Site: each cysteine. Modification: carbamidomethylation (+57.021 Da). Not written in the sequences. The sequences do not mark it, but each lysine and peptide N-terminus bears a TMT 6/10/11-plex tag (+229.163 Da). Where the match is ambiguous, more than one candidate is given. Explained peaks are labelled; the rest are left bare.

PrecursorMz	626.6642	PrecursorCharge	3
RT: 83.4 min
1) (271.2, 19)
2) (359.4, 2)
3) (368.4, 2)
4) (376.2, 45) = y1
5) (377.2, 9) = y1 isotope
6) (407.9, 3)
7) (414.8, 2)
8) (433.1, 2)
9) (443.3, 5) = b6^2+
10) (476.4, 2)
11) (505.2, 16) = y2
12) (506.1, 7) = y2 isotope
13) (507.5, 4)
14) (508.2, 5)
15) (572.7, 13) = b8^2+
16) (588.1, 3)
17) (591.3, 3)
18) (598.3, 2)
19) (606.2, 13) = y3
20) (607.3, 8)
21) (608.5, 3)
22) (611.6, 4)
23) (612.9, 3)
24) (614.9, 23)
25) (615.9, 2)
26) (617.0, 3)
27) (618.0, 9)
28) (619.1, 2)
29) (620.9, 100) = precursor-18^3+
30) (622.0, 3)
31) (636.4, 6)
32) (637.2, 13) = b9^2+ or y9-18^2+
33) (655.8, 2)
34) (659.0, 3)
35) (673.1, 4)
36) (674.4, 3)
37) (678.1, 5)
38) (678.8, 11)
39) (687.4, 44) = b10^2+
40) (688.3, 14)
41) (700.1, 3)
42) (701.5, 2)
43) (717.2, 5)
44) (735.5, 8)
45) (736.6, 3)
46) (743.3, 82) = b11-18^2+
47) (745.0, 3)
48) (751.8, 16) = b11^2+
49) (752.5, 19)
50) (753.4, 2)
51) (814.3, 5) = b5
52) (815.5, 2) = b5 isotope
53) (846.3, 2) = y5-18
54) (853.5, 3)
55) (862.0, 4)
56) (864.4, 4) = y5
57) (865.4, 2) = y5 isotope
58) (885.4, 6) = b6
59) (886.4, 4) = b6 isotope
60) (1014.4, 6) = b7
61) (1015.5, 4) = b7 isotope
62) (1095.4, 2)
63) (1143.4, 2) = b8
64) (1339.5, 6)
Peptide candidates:
- DLEINAEEETEK (confident)
Mods: only the fixed ones
Chemical formula: C74[13C]8H134N16[15N]2O31
Calculated mass: 1876.9671 Da
Precursor error: +1.9 ppm
Backbone bonds with an ion: 7 of 11
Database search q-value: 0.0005
Neutral mass: 1876.971 Da

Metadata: Species listed for the study: Homo sapiens and Mus musculus. The sample: material: hippocampus; tmt channels: Ubqln2 knockout and wild type littermates mixed; method: TMT10-plex SPS-MS3, Orbitrap Fusion; fraction: 4. Enzyme used for proteolysis: trypsin. Tandem mass spectra were obtained by CID. The fragment scans are low resolution (about ±0.5 m/z).